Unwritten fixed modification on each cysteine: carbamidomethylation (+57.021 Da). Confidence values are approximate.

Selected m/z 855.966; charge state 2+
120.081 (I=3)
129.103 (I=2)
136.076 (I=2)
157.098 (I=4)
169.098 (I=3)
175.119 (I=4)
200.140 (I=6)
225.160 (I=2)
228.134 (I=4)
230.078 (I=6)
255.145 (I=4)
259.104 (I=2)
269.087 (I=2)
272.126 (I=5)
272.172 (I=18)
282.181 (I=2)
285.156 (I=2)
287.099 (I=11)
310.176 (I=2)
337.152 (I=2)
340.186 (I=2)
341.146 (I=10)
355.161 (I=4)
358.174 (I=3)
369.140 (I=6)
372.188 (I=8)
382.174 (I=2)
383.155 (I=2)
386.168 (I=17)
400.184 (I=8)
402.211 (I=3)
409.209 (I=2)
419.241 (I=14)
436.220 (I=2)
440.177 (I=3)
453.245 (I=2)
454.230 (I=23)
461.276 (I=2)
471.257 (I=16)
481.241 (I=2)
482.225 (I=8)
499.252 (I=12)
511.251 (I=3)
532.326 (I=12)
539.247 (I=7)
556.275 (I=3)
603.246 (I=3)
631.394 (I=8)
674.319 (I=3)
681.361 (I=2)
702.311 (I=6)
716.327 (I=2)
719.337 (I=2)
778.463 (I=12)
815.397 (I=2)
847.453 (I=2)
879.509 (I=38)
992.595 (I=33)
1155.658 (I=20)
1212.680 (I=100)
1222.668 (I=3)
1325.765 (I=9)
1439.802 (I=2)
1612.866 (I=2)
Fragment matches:
y1 +R	175.119
y2 +P	272.172
y3 +F	419.241
y4 +L	532.326
y5 +V	631.394
y6 +F	778.463
y7 +T	879.509
y8 +I	992.595
y9 +Y	1155.658
y10 +G	1212.680
y11 +I	1325.765
y12 +N	1439.802
b2 +VG	157.098
b3 +D	272.126
b4 +N	386.168
b5 +I	499.252
b6 +G	556.275
b7 +Y	719.337
y2-NH3	255.145
y3-NH3	402.211
b4-NH3	369.140
b5-H2O	481.241
b5-NH3	482.225
b6-NH3	539.247
b7-NH3	702.311
b8-NH3	815.397
a2	129.103
a4	358.174
a5	471.257
parent-NH3 2+	847.453
internal NI-CO	200.140
internal NI	228.134
internal DN	230.078
internal NIG	285.156
internal GDN	287.099
internal GDNI	400.184
internal ITFV	461.276
imm F	120.081
imm Y	136.076
Possible sequences:
#1 VGDNIGYITFVLFPR: confident, 99%
Calculated monoisotopic mass: 1709.9141 Da
Share of listed intensity explained: 82%
Bonds covered: 13 of 14
Source protein: Actin-related protein 2/3 complex subunit 2 (ARPC2, O15144)
Protein positions: 216-230
Organism: Homo sapiens
Observed mass: 1709.917 Da
Order not fixed by the main ion series: V1-G2

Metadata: The sample under study is from Homo sapiens. Peptides were fragmented with HCD.